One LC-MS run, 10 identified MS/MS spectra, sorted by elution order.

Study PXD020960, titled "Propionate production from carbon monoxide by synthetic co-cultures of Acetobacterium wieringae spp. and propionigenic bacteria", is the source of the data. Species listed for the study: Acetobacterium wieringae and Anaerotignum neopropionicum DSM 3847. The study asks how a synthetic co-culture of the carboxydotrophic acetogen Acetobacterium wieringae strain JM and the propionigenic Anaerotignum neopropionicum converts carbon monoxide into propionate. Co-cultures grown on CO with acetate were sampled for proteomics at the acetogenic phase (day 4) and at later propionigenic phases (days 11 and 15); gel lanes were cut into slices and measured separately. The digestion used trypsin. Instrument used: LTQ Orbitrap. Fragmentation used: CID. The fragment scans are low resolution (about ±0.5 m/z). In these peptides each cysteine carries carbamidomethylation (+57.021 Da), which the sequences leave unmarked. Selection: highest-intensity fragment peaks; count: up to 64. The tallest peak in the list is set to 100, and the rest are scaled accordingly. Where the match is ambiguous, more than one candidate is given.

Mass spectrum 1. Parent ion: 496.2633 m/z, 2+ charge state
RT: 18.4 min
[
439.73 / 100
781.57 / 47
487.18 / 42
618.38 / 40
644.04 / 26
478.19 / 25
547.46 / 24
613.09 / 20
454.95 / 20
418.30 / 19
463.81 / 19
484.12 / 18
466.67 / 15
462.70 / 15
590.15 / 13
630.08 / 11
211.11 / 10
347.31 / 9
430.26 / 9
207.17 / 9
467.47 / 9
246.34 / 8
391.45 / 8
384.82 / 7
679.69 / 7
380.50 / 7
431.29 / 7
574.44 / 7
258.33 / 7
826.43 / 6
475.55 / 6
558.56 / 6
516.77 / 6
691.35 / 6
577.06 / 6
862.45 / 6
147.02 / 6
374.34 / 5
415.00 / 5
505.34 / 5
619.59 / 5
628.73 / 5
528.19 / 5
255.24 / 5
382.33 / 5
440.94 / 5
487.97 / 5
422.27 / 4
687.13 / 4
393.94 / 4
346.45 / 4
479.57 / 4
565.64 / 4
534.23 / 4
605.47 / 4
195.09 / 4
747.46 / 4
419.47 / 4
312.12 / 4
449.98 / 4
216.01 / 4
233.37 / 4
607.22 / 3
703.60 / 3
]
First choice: LPYAEATAR, 0.99
Chemical formula: C44H70N12O14; Theoretical neutral mass: 990.5134 Da; Mass error: -1.4 ppm
Peak annotations:
y2: 246.34
y3: 347.31
y4: 418.30
y5: 547.46
y6: 618.38
y7: 781.57
y7++: 391.45
y8++: 439.73
b2: 211.11
b3: 374.34
b5: 574.44
a3: 346.45
p-H2O++: 487.18
y4 iso1: 419.47

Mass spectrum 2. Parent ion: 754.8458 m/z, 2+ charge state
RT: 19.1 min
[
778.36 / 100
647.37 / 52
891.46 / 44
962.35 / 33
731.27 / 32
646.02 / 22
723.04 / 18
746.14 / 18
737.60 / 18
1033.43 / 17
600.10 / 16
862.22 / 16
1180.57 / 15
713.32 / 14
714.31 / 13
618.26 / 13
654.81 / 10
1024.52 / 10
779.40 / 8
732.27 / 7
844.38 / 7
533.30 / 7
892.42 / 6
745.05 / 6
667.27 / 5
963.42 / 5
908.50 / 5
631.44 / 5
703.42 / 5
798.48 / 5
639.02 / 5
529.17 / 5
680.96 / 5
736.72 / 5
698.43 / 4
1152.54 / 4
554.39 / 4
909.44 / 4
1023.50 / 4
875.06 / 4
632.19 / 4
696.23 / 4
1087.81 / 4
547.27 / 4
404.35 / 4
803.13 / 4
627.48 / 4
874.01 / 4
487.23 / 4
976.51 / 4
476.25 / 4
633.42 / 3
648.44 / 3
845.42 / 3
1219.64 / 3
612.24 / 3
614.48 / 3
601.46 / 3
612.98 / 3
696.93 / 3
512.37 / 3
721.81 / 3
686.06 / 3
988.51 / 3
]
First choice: LSQM[Oxidation]AAIMNENDR, 0.99
Chemical formula: C59H101N19O23S2; Theoretical neutral mass: 1507.6759 Da; Mass error: +0.8 ppm; Organism: Acetobacterium wieringae
Peak annotations:
y3: 404.35
y4: 533.30
y5: 647.37
y6: 778.36
y7: 891.46
y8: 962.35
y9: 1033.43
y10: 1180.57
y11++: 654.81
b4: 476.25
b5: 547.27
b6: 618.26
b7: 731.27
b8: 862.22
b9: 976.51
b11: 1219.64
y11-H2O++: 646.02
b5-H2O: 529.17
b6-H2O: 600.10
b7-H2O: 713.32
b8-H2O: 844.38
p-H2O++: 746.14
y5 iso1: 648.44
b7 iso1: 732.27
y6 iso1: 779.40
y7 iso1: 892.42
y8 iso1: 963.42

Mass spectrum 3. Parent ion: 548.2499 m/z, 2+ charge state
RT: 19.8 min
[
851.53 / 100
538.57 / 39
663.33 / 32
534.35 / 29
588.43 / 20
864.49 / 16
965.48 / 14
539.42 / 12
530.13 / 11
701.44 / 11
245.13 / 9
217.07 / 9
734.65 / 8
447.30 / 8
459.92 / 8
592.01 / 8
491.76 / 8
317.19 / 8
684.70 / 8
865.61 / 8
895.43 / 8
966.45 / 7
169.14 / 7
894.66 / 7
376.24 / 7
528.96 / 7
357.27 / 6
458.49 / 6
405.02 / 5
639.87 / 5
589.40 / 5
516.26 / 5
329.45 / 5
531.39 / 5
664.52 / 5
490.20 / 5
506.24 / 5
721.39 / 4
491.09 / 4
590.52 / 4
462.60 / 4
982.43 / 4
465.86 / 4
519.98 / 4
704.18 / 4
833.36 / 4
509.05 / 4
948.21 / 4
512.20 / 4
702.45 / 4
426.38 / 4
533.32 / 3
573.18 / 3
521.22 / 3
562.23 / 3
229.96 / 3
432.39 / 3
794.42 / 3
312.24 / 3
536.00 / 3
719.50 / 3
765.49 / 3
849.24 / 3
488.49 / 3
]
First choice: IMGMESASGGR, 0.99
Chemical formula: C42H74N14O16S2; Theoretical neutral mass: 1094.4849 Da; Mass error: +0.3 ppm; Organism: Acetobacterium wieringae
Peak annotations:
y4: 376.24
y5: 447.30
y6: 534.35
y7: 663.33
y8: 794.42
y9: 851.53
y10: 982.43
y10++: 491.76
b2: 245.13
b5: 562.23
b9: 864.49
y6-H2O: 516.26
y9-H2O: 833.36
y10-NH3: 965.48
a2: 217.07
y7 iso1: 664.52
b9 iso1: 865.61
y10-NH3 iso1: 966.45

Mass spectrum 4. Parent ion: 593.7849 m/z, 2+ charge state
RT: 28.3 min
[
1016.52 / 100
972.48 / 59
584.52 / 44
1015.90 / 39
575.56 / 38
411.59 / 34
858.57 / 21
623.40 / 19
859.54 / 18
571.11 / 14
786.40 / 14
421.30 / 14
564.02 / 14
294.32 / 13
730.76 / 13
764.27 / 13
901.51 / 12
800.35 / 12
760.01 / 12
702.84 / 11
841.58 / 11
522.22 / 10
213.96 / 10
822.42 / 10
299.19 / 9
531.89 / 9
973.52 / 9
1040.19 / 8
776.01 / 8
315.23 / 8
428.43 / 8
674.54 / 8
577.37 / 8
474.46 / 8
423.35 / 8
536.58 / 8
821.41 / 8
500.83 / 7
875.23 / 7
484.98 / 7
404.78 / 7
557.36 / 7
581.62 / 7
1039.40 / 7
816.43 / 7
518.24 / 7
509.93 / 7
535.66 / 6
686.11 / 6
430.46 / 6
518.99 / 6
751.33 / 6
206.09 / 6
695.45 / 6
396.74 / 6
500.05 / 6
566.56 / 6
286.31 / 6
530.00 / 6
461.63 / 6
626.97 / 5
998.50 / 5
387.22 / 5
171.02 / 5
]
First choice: AVDDYTVEFK, 0.99
Chemical formula: C54H79N11O19; Theoretical neutral mass: 1185.5554 Da; Mass error: -0.1 ppm; Organism: Acetobacterium wieringae
Peak annotations:
y2: 294.32
y3: 423.35
y4: 522.22
y5: 623.40
y6: 786.40
y7: 901.51
y8: 1016.52
b2: 171.02
b3: 286.31
b5: 564.02
b7: 764.27
y8-H2O: 998.50
p-H2O++: 584.52

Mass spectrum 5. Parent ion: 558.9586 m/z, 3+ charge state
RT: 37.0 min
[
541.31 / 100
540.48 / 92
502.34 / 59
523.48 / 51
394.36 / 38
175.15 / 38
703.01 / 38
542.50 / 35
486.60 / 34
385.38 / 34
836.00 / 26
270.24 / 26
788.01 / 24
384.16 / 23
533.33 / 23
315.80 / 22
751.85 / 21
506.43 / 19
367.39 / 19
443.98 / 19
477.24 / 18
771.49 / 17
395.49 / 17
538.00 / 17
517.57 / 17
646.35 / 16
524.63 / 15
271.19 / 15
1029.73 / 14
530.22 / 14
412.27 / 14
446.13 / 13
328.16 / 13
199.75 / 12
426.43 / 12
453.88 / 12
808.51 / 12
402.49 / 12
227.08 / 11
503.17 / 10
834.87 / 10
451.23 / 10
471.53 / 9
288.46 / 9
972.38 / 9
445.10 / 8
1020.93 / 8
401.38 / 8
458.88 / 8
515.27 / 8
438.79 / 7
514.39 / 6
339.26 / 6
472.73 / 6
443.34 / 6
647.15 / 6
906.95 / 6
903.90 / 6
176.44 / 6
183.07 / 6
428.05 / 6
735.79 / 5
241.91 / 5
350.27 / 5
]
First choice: SPYQIAQLAGIECPK, 0.90
Chemical formula: C74H119N19O23S; Theoretical neutral mass: 1673.8447 Da; Mass error: +5.5 ppm; Organism: Anaerotignum neopropionicum
Peak annotations:
y6: 703.01
y8++: 443.98
b7: 788.01
b7++: 394.36
b8++: 451.23
b9: 972.38
b9++: 486.60
b10++: 515.27
b4-NH3: 458.88
b7-H2O++: 385.38

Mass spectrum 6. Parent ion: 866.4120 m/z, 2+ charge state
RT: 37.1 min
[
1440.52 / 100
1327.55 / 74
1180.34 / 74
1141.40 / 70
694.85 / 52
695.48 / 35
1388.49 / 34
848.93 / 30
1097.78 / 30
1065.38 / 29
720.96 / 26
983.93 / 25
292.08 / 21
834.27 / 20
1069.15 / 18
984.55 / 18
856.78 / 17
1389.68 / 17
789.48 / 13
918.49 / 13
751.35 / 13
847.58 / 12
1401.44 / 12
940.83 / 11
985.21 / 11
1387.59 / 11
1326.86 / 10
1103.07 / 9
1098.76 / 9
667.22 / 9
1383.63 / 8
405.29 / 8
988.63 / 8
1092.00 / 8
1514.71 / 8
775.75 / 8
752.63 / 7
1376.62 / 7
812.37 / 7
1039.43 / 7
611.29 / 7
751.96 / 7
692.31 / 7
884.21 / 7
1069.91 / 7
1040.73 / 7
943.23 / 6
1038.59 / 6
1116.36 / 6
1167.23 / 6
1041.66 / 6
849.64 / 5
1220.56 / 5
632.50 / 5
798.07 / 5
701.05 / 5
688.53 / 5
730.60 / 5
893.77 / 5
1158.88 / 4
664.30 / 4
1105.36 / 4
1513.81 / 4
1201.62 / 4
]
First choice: YQLFDM[Oxidation]EEETVLAK, 0.99
Chemical formula: C77H118N16O27S; Theoretical neutral mass: 1730.8073 Da; Mass error: +1.2 ppm; Organism: Anaerotignum neopropionicum
Peak annotations:
y7: 789.48
y8: 918.49
y9: 1065.38
y10: 1180.34
y11: 1327.55
y11++: 664.30
y12: 1440.52
y12++: 720.96
b2: 292.08
b3: 405.29
b5: 667.22
b7: 943.23
b9: 1201.62
b11: 1401.44
b12: 1514.71
b11-H2O: 1383.63

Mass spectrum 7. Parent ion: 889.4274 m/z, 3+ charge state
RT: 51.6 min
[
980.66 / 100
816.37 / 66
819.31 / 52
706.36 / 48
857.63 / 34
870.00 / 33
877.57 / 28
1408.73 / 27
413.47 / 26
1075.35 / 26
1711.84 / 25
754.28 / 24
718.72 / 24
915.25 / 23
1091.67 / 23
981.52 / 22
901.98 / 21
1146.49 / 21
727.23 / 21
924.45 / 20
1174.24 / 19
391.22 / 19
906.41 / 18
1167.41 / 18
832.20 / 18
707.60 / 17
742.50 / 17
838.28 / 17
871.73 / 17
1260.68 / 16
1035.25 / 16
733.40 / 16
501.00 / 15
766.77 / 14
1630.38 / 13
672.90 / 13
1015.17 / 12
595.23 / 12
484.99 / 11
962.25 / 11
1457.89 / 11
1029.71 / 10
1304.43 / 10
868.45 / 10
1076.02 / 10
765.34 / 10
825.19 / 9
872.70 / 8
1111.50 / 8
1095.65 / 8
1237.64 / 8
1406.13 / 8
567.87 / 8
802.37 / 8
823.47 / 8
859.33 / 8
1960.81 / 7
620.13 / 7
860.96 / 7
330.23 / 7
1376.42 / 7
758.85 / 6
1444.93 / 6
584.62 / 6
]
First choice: SENCELQTLATDLGVSEIPFEGEK, 0.90
Chemical formula: C113H180N28O44S; Theoretical neutral mass: 2665.2429 Da; Mass error: +6.6 ppm
Peak annotations:
y6: 706.36
y7: 819.31
y9: 1035.25
y10++: 567.87
y12: 1304.43
b5: 620.13
b6: 733.40
b8: 962.25
b9: 1075.35
b10: 1146.49
b14++: 766.77
b15++: 816.37
b17++: 924.45
b18: 1960.81
b18++: 980.66
b19++: 1029.71
b21++: 1167.41
b23++: 1260.68
y7-NH3: 802.37
y19-H2O++: 1015.17
b12-H2O++: 672.90

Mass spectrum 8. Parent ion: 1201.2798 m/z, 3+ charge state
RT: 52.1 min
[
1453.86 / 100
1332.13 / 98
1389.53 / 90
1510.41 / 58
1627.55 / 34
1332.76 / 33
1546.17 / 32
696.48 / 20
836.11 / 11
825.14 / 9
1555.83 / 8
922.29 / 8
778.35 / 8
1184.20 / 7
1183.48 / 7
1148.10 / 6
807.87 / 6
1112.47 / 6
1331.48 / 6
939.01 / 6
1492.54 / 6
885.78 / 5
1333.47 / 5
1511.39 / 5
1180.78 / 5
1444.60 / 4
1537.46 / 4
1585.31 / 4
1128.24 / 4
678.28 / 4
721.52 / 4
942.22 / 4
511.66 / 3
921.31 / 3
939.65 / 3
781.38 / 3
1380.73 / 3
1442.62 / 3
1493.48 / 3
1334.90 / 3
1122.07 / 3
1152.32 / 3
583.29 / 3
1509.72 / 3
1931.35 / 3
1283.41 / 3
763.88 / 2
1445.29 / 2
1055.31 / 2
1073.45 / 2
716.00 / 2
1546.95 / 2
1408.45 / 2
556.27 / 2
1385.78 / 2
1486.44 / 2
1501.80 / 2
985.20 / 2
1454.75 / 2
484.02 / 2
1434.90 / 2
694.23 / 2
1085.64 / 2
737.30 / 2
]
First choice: GYQYAIENPEAAADLLLVDNPEIDRDLAVASQK, 0.99
Chemical formula: C158H249N41O55; Theoretical neutral mass: 3600.7948 Da; Mass error: +6.3 ppm
Peak annotations:
y13++: 721.52
y14: 1555.83
y14++: 778.35
y15++: 836.11
y17++: 942.22
y19++: 1055.31
y20++: 1112.47
y21++: 1148.10
y22++: 1183.48
y25++: 1332.13
y26++: 1389.53
y27++: 1453.86
y28++: 1510.41
y29++: 1546.17
y30++: 1627.55
b5: 583.29
b6: 696.48
b7: 825.14
b29++: 1585.31
b6-H2O: 678.28
b8-H2O: 921.31
b8-NH3: 922.29

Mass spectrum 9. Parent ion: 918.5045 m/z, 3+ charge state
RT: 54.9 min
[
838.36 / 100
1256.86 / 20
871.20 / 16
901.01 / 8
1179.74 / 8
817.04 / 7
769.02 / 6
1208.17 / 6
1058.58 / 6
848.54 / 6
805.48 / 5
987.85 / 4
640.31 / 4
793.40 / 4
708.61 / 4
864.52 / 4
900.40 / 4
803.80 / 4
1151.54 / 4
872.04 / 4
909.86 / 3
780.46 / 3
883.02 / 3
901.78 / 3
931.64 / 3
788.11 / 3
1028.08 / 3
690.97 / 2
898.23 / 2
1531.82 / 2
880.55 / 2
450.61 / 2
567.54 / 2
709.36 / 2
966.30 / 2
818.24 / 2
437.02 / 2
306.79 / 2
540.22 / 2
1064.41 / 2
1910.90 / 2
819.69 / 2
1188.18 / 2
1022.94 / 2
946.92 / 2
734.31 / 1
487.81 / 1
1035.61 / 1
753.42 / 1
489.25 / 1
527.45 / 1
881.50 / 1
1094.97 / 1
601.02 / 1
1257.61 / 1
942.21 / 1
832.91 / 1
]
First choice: AAVPGGGGAAALVGAVGTALAGM[Oxidation]VGNLTTGKK, 0.90
Chemical formula: C118H205N35O38S; Theoretical neutral mass: 2752.4905 Da; Mass error: +0.4 ppm; Organism: Acetobacterium wieringae
Peak annotations:
y23++: 1058.58
y27++: 1179.74
y28++: 1208.17
y29++: 1256.86
y29+++: 838.36
y30+++: 871.20
b11: 780.46
b21++: 817.04
y9-NH3: 900.40

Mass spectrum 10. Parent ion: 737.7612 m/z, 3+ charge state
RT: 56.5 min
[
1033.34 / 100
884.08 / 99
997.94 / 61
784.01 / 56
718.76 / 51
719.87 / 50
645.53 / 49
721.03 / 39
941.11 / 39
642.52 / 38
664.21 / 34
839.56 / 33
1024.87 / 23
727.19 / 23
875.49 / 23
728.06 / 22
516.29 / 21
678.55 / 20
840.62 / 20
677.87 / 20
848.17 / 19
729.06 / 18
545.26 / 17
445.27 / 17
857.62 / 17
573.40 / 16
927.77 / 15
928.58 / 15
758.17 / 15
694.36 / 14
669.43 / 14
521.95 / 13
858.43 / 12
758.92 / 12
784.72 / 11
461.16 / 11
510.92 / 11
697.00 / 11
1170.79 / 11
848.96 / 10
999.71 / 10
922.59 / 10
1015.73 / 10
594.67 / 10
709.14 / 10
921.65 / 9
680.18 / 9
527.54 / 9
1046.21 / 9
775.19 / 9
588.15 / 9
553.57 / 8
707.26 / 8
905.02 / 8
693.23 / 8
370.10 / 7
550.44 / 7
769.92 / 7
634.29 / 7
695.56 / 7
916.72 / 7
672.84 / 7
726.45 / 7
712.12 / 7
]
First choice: ITGVIDKINSEIAVLEANIAK, 0.99
Chemical formula: C98H171N25O32; Theoretical neutral mass: 2210.2522 Da; Mass error: +4.3 ppm
Peak annotations:
y4: 445.27
y5: 516.29
y6: 645.53
y8: 857.62
y9: 928.58
b12++: 642.52
b15++: 784.01
b17++: 884.08
b18++: 941.11
b19++: 997.94
b20++: 1033.34
b15-H2O++: 775.19
b16-H2O++ or y8-H2O: 839.56
y11 or b11: 1170.79